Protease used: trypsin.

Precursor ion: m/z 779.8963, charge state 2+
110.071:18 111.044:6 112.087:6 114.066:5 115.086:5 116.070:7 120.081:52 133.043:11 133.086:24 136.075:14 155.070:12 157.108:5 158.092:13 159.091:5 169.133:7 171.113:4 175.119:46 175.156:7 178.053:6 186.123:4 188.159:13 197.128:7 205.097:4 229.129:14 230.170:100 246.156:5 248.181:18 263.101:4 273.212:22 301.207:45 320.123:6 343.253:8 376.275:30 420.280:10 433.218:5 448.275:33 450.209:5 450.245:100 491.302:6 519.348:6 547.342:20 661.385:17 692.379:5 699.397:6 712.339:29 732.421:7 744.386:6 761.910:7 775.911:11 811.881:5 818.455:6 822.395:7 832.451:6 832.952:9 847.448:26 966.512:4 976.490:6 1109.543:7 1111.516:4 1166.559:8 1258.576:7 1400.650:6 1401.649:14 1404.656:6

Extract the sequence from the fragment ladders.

The neutral mass of the precursor (m/z 779.8963, 2+) is 1557.778 Da.

y ladder (C-terminus first), start = water + proton (19.018):
y1 175.119: +156.101 = R
y2 246.156: +71.037 = A
y4 450.245: +204.089 = tentatively F + G, order unknown
y6 712.339: +262.094 = tentatively D + F, or M + M, order unknown
y ion 1111.516: +399.177 = an unassigned stretch
y ion 1258.576: +147.060 = F
Last y ion to MH+: 300.21 = A with the terminal +229.16

Stepping through the b ions from the N-terminus, beginning from a proton (1.007):
b1 301.207: +300.200 = A with the terminal +229.16
b2 448.275: +147.068 = F
b3 547.342: +99.067 = V
b4 661.385: +114.043 = N
b5 732.421: +71.036 = A
b6 847.448: +115.027 = D
b8 1109.543: +262.095 = tentatively D + F, or M + M, order unknown
b9 1166.559: +57.016 = G
Going from the last b ion to the whole peptide (MH+ minus water): 374.22 = an unassigned stretch

The complement of y 246.156 lies 147.08 from b 1166.559: F

Combined: (tmt)-AFVNAD[gap 262.095]GFAR. These steps give only the mass of each gap.

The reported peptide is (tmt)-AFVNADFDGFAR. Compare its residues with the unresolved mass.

Gap 262.095 -> FD (262.095)
Whole peptide: calculated 1557.778 Da, measured 1557.778.

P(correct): 0.99
Peak annotations: 112.087 (immonium R-NH3), 120.081 (immonium F), 157.108 (y1-H2O+), 158.092 (y1-NH3+), 175.119 (y1+), 205.097 (GF internal), 229.129 (y2-NH3+), 230.170 (cleaved tag), 246.156 (y2+), 263.101 (DF internal), 273.212 (a1+), 301.207 (b1+), 320.123 (FDG internal), 420.280 (a2+), 433.218 (y4-NH3+), 448.275 (b2+), 450.245 (y4+), 519.348 (a3+), 547.342 (b3+), 661.385 (b4+), 712.339 (y6+), 732.421 (b5+), 847.448 (b6+), 1109.543 (b8+), 1111.516 (y10+), 1166.559 (b9+), 1258.576 (y11+)